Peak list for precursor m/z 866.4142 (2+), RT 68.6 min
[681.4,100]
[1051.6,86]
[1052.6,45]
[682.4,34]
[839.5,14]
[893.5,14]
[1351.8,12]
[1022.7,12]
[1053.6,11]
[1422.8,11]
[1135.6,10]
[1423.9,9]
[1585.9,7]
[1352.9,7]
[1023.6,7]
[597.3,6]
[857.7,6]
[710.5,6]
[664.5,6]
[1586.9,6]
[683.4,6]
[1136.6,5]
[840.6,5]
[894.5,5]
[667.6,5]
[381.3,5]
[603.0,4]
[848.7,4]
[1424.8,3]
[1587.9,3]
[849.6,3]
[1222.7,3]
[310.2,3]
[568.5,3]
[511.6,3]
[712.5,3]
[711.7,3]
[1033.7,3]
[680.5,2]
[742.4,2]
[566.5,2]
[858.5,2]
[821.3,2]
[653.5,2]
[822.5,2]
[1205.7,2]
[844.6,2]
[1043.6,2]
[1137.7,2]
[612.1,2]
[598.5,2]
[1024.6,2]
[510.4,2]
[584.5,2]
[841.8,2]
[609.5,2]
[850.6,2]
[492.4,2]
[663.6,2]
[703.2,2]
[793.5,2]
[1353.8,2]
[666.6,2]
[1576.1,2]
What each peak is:
y2 +YK	310.2
y3 +A	381.3
y4 +E	510.4
y5 +S	597.3
y6 +I	710.5
y7 +E	839.5
y9 +PD	1051.6
b4	566.5
b5 +D	681.4
b7 +PD	893.5
b8 +E	1022.7
b9 +I	1135.6
b10 +S	1222.7
b11 +E	1351.8
b12 +A	1422.8
b13 +Y	1585.9
y9-H2O	1033.7
b5-NH3	664.5
b10-NH3	1205.7
a5	653.5
precursor-H2O 2+	857.7
y5 iso1	598.5
b5 iso1	682.4
y6 iso1	711.7
y7 iso1	840.6
b7 iso1	894.5
b8 iso1	1023.6
y9 iso1	1052.6
b9 iso1	1136.6
b11 iso1	1352.9
b12 iso1	1423.9
b13 iso1	1586.9
Best match: RYVFDPDEISEAYK (very strong)
Chemical formula: C79H114N18O26; Calculated mass: 1730.8152 Da; Precursor mass error: -0.8 ppm; Bonds covered: 9 of 13; Protein: Precursor of the S-layer proteins (slpA, Q183M8); Residues: 295-308; Observed mass: 1730.814 Da

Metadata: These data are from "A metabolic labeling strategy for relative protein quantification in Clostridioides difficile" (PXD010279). Sampled organism(s): Clostridioides difficile 630. Sample details: strain: 630Δerm; material: cells; extract: cytosolic protein fraction; medium: brain heart infusion (BHI) complex medium; time: late exponential phase; internal standard: 15N-labelled cells grown on 15N-CDCM. enzyme=trypsin. Run on LTQ Orbitrap Velos, fragmented with CID. Fragment m/z values are accurate only to about 0.5.